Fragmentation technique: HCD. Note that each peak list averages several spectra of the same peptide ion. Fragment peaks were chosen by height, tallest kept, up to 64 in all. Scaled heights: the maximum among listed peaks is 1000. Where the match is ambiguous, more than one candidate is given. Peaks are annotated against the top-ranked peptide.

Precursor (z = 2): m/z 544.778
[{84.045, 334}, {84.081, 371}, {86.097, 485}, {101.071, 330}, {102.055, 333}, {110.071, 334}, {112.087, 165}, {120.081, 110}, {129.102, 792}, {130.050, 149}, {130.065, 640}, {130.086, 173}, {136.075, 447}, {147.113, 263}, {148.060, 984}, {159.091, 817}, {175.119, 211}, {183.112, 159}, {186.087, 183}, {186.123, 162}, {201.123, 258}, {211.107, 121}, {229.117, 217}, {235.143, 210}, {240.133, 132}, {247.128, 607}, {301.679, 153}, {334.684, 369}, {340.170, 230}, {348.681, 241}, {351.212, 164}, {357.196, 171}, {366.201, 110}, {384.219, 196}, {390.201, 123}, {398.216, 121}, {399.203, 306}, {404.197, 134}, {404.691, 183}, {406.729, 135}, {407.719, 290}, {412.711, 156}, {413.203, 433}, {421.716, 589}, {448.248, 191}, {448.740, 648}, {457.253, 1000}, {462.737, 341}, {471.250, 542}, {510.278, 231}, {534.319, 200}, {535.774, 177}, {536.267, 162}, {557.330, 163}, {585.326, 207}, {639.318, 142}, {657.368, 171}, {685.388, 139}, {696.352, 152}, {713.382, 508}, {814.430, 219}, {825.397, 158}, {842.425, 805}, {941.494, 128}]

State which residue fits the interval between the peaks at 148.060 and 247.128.
Measured gap 99.068 versus residue mass 99.068: a match to valine (V).

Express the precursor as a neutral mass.
The m/z less the proton mass (1.00728), all multiplied by 2, is 1087.541 Da.

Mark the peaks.
ion	m/z
immonium E-H2O	84.045
immonium K-NH3	84.081
immonium Q	101.071
immonium E	102.055
immonium R-NH3	112.087
y1-H2O	130.050
y1	148.060
immonium W	159.091
y2-H2O	229.117
y2	247.128
b5-NH3(2+)	348.681
b5(2+)	357.196
b6-H2O(2+)	412.711
b6-NH3(2+)	413.203
b6(2+)	421.716
b7-NH3(2+)	462.737
b7(2+)	471.250
parent-H2O(2+)	535.774
parent-NH3(2+)	536.267
a4	557.330
b4	585.326
a5	685.388
b5-NH3	696.352
b5	713.382
a6	814.430
b6-NH3	825.397
b6	842.425
b7	941.494

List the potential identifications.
{"RKNWQEVE": "98%"}

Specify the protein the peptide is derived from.
Quinone-dependent D-lactate dehydrogenase (dld, P06149), residues 564 to 571.

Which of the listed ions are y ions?
y1 and y2.

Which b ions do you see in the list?
b4, b5, b6 and b7.

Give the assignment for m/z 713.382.
Peak at m/z 713.382, assigned b5: the first 5 residues (RKNWQ), charge 1+.